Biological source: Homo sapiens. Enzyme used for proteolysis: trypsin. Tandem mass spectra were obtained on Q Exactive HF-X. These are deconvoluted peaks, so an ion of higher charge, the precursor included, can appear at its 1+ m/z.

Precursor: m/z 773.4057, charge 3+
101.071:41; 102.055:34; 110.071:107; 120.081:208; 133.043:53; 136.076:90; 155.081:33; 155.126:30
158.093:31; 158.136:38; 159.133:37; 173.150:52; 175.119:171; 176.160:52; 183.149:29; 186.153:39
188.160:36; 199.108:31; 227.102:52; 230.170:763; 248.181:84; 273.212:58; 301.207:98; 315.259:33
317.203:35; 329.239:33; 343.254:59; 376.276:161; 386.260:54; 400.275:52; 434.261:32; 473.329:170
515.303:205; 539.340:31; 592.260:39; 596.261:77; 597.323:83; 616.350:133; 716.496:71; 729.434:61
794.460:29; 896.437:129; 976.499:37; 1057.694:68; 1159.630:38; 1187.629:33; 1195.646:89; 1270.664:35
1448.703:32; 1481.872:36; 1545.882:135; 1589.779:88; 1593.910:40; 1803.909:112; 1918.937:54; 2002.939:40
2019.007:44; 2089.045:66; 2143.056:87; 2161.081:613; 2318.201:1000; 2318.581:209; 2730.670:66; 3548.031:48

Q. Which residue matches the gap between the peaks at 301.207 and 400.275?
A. Gap 99.068: valine (V), residue mass 99.068.

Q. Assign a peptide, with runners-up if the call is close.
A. (+229.16)-AVDTIC(+57.02)SFLK(+229.16)ENC(+57.02)FR
Confidence: 99%

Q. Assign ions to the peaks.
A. 102.055 immonium E, 120.081 immonium F, 133.043 immonium C(cam), 158.093 y(1)-NH3, 175.119 y(1), 230.170 tag ion, 273.212 a(1), 301.207 b(1), 400.275 b(2), 515.303 b(3), 596.261 y(4), 616.350 b(4), 729.434 b(5), 976.499 b(7), 1195.646 y(7), 1589.779 y(10), 1593.910 b(10), 1803.909 y(12), 1918.937 y(13), 2318.201 prec

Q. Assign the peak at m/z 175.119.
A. The peak at m/z 175.119 is y(1): the last residue (R), charge 1+.

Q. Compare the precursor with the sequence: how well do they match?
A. The m/z calculates to 773.4061, so the error is -0.5 ppm.

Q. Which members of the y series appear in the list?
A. y1, y4, y7, y10, y12 and y13.